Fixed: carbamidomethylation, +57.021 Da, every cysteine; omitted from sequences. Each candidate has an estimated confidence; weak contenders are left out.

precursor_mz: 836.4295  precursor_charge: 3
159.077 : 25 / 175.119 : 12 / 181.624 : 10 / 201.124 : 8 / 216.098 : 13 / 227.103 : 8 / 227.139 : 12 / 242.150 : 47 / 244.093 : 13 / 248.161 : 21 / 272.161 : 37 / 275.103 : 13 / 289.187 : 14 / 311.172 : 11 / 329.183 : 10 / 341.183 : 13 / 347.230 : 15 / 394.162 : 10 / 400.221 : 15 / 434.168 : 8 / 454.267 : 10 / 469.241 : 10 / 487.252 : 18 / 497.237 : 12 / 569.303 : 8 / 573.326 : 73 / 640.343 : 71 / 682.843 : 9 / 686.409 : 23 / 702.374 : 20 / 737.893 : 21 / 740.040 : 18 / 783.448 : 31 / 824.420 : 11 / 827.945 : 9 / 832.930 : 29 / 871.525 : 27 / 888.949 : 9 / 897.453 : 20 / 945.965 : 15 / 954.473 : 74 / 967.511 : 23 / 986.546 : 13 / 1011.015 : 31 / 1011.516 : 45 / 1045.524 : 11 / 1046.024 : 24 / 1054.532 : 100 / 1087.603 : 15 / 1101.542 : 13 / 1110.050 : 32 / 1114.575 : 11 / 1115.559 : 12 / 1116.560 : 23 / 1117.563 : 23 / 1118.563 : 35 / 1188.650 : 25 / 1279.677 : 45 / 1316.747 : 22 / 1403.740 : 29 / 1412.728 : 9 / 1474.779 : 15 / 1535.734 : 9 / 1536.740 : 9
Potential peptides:
1. SALQSINEW[+3.9949]ASQTTDGKLPEVTK (strong)
Molecular formula: C107H175N29O40 | Calculated mass: 2506.2551 Da | Mass error: +4.6 ppm | Order taken from the database: S1-A2, S11-Q12, G16-K17, P19-E20, T22-K23
Assigned peaks: 159.08 b2, 201.12 internal SI, 216.10 internal QS, 227.10 internal PE, 242.15 internal LQ, 244.09 internal NE, 248.16 y2, 272.16 b3, 311.17 internal LQS-H2O, 329.18 internal LQS, 347.23 y3, 400.22 b4, 434.17 internal NEW[+3.9949], 469.24 b5-H2O, 487.25 b5, 573.33 y5, 686.41 y6, 702.37 y13²⁺, 737.89 y14²⁺, 824.42 y15-NH3²⁺, 832.93 y15²⁺, 871.53 y8, 897.45 y16²⁺, 945.97 y17-NH3²⁺, 954.47 y17²⁺, 986.55 y9, 1011.02 y18²⁺, 1011.52 y18²⁺+i, 1045.52 y19-H2O²⁺, 1046.02 y19-NH3²⁺, 1054.53 y19²⁺, 1087.60 y10, 1110.05 y20-NH3²⁺, 1118.56 y20²⁺, 1188.65 y11, 1403.74 y13, 1474.78 y14

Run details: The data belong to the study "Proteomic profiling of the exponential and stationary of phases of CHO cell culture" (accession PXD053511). The sample analysed here came from Cricetulus griseus. The sample: strain: CHO-K1GS (non-antibody producing); material: cell pellet; medium: CD FortiCHO with 4 mM L-glutamine; treatment: cycloheximide before harvest; dose: 100 µg/ml for 5 min; time: 96 h (exponential phase). The enzyme used for digestion was trypsin. Spectra from Orbitrap Eclipse, fragmentation method HCD.